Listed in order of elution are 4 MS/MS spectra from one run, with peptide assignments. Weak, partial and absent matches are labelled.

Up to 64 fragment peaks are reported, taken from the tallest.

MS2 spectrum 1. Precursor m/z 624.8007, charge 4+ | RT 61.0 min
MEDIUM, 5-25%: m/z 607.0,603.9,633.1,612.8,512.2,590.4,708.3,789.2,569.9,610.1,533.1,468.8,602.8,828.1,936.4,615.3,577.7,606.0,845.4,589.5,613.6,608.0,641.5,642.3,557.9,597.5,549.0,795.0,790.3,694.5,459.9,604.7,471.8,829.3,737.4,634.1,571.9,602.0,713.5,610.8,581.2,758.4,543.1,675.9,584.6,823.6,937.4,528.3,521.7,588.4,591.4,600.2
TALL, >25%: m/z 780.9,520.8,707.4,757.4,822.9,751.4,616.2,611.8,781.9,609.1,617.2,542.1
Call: ILAHLTGTEFM[Oxidation]QDPDEEFMKK - 75%; ILAHLTGTEFMQDPDEEFM[Oxidation]KK - 10%
The site of the modification is ambiguous.
Annotation (top candidate):
616.2 b11(2+)
707.4 y11(2+)
737.4 b13(2+)
757.4 y19(3+)
780.9 y12(2+)
845.4 y13(2+)
936.4 b9
937.4 b9 M+1

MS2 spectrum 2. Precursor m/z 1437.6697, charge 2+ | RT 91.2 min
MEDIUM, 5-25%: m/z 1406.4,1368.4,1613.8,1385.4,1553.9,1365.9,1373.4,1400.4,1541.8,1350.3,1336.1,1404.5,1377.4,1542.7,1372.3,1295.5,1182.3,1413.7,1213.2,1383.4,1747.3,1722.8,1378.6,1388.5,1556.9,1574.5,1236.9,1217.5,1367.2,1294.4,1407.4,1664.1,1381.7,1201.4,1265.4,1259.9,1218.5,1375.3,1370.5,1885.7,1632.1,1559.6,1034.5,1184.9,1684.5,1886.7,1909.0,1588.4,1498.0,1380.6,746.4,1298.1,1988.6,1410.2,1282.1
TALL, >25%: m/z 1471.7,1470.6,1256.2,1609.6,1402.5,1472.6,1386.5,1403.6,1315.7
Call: IMKPQDFEYIWQNFVEQEEGESK - 90%
Annotation:
1034.5 y9
1265.4 b10
1295.5 y11
1315.7 y21(2+)
1609.6 y13
1722.8 y14
1885.7 y15
1886.7 y15 M+1

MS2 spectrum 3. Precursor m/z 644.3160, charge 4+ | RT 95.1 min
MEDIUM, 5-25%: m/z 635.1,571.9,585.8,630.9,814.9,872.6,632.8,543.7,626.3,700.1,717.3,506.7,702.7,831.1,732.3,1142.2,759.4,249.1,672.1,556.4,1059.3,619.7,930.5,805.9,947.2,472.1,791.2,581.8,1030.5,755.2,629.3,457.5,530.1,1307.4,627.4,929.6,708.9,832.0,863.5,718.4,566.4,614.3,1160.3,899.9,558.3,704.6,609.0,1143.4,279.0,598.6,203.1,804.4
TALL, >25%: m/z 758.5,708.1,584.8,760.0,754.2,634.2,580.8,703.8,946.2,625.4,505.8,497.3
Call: FMEYEMDLTFVGVVGMLDPPRK - 99%
Annotation:
249.1 y4(2+)
279.0 b2
497.3 y4
543.7 y15(3+)
556.4 y10(2+)
580.8 b9(2+)
584.8 y11(2+)
634.2 y12(2+)
672.1 a5
700.1 b5
703.8 b11(2+)
708.1 y13(2+)
732.3 b12(2+)
758.5 y14(2+)
805.9 y15-H2O(2+)
814.9 y15(2+)
831.1 b6 or b14(2+)
863.5 y16-H2O(2+)
872.6 y16(2+)
946.2 b7
947.2 b7 M+1
1030.5 b18-H2O(2+)
1059.3 b8
1160.3 b9
1307.4 b10

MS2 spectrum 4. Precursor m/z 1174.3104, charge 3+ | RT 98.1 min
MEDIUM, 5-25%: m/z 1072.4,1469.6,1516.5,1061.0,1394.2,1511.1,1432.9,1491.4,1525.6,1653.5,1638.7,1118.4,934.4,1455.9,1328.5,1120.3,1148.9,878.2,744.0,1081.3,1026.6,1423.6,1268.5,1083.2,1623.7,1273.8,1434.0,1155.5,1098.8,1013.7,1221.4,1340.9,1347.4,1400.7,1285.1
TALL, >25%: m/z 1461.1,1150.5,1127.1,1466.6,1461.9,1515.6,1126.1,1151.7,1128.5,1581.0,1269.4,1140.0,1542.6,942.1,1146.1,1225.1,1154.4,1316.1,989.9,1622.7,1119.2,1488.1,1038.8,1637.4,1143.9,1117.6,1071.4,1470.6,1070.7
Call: IIAPPERKYSVWIGGSILASLSTFQQMWITK - 90%
Annotation:
878.2 b16(2+)
934.4 y7
1026.6 b19(2+)
1127.1 b21(2+)
1269.4 y10
1469.6 y12
1470.6 y12 M+1
1488.1 b27(2+)
1515.6 y26(2+)
1581.0 b28(2+)
1637.4 b29(2+)

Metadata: The peptides result from digestion with trypsin. For these spectra the fragmentation method was CID. Expect fragment mass errors of up to 0.5 m/z.